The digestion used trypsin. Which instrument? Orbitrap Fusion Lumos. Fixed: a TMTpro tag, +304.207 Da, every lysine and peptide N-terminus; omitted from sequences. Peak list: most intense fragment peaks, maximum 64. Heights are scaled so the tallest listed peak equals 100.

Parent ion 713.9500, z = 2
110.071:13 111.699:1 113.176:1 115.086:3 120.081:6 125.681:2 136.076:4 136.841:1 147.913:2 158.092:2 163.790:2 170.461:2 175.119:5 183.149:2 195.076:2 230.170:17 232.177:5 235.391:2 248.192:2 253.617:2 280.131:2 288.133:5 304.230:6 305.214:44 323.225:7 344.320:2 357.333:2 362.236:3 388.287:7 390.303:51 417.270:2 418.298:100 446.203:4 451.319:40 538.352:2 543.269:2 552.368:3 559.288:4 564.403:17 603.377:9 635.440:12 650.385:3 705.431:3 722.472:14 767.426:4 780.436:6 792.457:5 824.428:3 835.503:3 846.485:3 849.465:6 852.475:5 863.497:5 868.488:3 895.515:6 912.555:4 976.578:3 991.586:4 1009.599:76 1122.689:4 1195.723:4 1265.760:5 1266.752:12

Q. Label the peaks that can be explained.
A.
451.319 → y1
564.403 → y2
635.440 → y3
722.472 → y4
912.555 → y5
1009.599 → y6
418.298 → b1
705.431 → b3
792.457 → b4
863.497 → b5
976.578 → b6
895.515 → y5-17
991.586 → y6-18
390.303 → a1
835.503 → a5
288.133 → internal PW[Trp->Kynurenin]
446.203 → internal PW[Trp->Kynurenin]SA
559.288 → internal PW[Trp->Kynurenin]SAL
305.214 → cleaved tag

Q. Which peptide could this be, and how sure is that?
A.
- IPW[Trp->Kynurenin]SALK, probability 90%

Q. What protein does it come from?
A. Cytoplasmic dynein 1 heavy chain 1 (Dync1h1, Q9JHU4), residues 4236 to 4242.